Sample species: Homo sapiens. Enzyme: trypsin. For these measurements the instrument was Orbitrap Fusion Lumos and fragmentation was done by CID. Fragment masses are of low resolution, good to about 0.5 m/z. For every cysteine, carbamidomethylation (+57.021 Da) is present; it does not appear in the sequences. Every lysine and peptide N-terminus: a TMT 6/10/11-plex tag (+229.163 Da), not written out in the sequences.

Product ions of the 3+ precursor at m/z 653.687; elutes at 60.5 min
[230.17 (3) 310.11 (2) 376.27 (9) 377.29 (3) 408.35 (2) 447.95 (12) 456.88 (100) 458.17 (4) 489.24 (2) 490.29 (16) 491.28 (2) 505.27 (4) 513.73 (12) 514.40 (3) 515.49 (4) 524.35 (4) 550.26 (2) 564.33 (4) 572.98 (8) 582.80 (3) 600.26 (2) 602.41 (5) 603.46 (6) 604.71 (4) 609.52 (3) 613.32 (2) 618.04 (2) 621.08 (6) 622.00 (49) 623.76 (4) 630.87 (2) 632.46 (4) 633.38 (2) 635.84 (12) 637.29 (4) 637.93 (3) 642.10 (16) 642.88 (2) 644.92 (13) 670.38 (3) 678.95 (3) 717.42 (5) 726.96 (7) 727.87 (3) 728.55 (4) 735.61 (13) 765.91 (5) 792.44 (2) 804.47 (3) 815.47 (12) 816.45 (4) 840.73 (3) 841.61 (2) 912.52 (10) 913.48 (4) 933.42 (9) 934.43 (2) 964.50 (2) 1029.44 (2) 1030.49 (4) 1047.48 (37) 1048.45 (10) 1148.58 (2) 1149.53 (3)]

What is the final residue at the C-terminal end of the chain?
Lysine, K.

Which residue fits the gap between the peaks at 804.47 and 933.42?
Peak-to-peak difference 128.95; matches glutamate (E), residue mass 129.04.

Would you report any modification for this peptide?
No, none to report.

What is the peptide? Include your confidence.
TASIDSENPPDLNK (0.99)

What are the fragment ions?
376.27 y1, 377.29 y1 13C, 456.88 y6^2, 489.24 b3, 490.29 y2, 491.28 y2 13C, 513.73 y7^2, 524.35 b8^2, 602.41 b4, 603.46 y3, 622.00 y9^2, 678.95 b11^2, 717.42 b5, 735.61 b12^2, 792.44 b13^2, 804.47 b6, 815.47 y5, 816.45 y5 13C, 912.52 y6, 913.48 y6 13C, 933.42 b7, 934.43 b7 13C, 1030.49 b8-NH3, 1047.48 b8, 1048.45 b8 13C

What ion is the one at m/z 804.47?
The signal at m/z 804.47 corresponds to b6, namely the first 6 residues (TASIDS), charge 1+.

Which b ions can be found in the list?
b3, b4, b5, b6, b7, b8, b11, b12 and b13.